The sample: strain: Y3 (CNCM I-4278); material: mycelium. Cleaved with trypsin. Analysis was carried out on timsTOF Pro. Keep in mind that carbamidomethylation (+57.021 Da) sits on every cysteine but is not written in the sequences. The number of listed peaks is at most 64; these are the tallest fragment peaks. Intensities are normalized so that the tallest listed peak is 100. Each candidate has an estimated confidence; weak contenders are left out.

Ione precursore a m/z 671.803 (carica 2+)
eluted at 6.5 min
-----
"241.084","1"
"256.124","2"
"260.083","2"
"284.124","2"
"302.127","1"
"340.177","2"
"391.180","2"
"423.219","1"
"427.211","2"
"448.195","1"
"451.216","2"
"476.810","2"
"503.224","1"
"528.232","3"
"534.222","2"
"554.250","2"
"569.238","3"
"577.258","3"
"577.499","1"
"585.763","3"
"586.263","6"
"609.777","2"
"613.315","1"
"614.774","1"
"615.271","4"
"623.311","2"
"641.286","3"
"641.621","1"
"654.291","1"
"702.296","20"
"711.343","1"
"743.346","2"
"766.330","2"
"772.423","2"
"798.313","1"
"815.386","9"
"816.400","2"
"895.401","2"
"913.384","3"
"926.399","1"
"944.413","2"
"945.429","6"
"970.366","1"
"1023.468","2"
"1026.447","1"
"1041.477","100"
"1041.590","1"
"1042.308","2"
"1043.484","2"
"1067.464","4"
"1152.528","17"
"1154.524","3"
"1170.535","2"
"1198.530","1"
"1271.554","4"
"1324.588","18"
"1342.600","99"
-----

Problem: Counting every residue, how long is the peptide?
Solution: Residue count: 12.

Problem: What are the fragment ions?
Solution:
391.180	y(3) +DEK
615.271	y(5) +SH
702.296	y(6) +S
1041.477	y(9) +PEI
1170.535	y(10) +E
585.763	y(10)^2
1271.554	y(11) +T
528.232	b(5)
815.386	b(8) +ISS
1067.464	b(10) +HD
1023.468	y(9)-H2O
1152.528	y(10)-H2O
577.258	y(10)-NH3^2
284.124	b(3)-H2O
623.311	b(6)-H2O
1342.600	p

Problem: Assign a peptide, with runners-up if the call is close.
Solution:
- ATEPEISSHDEK [firm]

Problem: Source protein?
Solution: Major facilitator superfamily (MFS) profile domain-containing protein (PDIGIT_LOCUS11142, A0A9W4UL78), residues 2 to 13.

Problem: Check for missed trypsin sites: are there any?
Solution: No missed cleavages.

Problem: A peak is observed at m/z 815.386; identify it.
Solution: That's b(8) at m/z 815.386, in other words the first 8 residues (ATEPEISS), charge 1+.